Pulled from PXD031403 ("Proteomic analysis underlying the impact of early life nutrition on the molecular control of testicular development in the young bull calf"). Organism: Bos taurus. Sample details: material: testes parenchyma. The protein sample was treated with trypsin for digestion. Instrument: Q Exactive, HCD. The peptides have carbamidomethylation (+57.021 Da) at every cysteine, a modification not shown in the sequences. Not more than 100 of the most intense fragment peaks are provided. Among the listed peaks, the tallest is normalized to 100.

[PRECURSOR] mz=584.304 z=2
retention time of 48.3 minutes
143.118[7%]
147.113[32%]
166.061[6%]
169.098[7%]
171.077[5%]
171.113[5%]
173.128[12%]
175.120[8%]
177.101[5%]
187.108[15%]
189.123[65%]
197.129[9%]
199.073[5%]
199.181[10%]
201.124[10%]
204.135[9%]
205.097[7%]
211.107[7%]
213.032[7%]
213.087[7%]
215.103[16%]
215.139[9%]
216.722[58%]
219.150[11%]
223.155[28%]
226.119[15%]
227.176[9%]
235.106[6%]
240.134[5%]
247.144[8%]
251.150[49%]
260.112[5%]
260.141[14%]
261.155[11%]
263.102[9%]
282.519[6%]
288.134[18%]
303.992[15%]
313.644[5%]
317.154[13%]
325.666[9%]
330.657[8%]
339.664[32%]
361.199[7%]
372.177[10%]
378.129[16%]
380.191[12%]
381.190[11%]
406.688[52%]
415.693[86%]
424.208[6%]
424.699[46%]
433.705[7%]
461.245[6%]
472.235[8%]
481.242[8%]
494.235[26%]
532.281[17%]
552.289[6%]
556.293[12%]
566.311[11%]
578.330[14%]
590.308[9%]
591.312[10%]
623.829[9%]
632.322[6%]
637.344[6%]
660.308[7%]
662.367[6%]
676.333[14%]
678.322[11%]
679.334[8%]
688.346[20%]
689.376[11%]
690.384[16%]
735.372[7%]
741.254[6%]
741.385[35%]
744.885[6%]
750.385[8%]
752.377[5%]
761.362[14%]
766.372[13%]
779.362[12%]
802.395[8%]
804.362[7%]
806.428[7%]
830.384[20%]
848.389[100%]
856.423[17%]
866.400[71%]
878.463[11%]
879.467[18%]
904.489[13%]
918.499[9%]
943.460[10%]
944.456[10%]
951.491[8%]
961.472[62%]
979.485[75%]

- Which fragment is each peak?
  y(2) (189.123) | b(2) (251.150) | b(3) (380.191) | b(4) (494.235) | b(6) (678.322) | b(6)^2 (339.664) | b(7) (779.362) | b(8) (866.400) | b(8)^2 (433.705) | b(9) (979.485) | y(2)-H2O (171.113) | b(6)-H2O (660.308) | b(6)-H2O^2 (330.657) | b(7)-H2O (761.362) | b(8)-H2O (848.389) | b(8)-H2O^2 (424.699) | b(9)-H2O (961.472) | b(9)-H2O^2 (481.242) | a(2) (223.155) | a(9) (951.491)

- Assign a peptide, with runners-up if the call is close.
  - IHENPSTSLLG | 99%

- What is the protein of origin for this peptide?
  Mitochondrial antiviral-signaling protein (MAVS, A0A3Q1MIH6), residues 554 to 564 (other genes whose proteins hold it: 2).